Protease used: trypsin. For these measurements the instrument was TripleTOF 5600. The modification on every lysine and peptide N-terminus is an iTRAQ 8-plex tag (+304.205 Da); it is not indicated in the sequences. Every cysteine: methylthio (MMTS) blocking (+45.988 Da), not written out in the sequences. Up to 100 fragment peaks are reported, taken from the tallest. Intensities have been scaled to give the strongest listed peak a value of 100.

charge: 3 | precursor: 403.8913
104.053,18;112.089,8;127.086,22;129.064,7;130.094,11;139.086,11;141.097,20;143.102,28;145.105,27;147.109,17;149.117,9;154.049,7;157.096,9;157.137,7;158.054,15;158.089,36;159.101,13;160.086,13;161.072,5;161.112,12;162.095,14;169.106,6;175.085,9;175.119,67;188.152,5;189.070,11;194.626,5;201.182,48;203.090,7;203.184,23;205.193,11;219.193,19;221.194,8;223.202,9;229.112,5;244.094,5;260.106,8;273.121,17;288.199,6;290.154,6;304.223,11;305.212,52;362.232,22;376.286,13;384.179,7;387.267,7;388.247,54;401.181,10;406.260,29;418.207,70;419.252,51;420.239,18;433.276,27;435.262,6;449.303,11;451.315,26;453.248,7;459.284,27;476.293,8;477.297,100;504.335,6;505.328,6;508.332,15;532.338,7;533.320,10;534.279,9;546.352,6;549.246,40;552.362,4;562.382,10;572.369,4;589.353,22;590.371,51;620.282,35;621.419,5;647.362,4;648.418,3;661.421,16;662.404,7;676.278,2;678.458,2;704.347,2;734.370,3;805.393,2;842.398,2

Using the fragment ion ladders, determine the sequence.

The neutral mass of the precursor (m/z 403.8913, 3+) is 1208.652 Da.

y series, C-terminal residue first, counted from water plus a proton (19.018):
y1 175.119: +156.101 = R
y? 418.207: +243.088 = a gap consistent with D + Q, or E + N, or G + W
y? 549.246: +131.039 = M
y? 620.282: +71.036 = A
Whole peptide (MH+) minus the last y ion: 589.38 = residues not identified by this step

The b ladder begins at 1.007 (a proton) and is read from the N-terminus:
b1 406.260: +405.253 = T with the terminal +304.21
b2 477.297: +71.037 = A
b4 661.421: +184.124 = a gap consistent with A + L/I

Between the cleavages of b 477.297 and y 620.282, by the precursor mass: 113.09 = L/I

Sequence with mass gaps: TALAM<gap 243.088>R. Each L may be isoleucine.

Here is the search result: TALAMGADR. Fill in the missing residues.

243.088 = GAD (calculated 243.086)
The peptide's calculated mass is 1208.649 Da.

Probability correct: 0.99
Marked peaks: y1 175.119; y4 418.207; y5 549.246; y6 620.282; b1 406.260; b2 477.297; b4 661.421; y2-NH3 273.121; y4-NH3 401.181; b2-H2O 459.284; b3-H2O 572.369; a2 449.303; a3 562.382; internal GAD 244.094; internal AMG 260.106; Imm-M 104.053; intact tag 305.212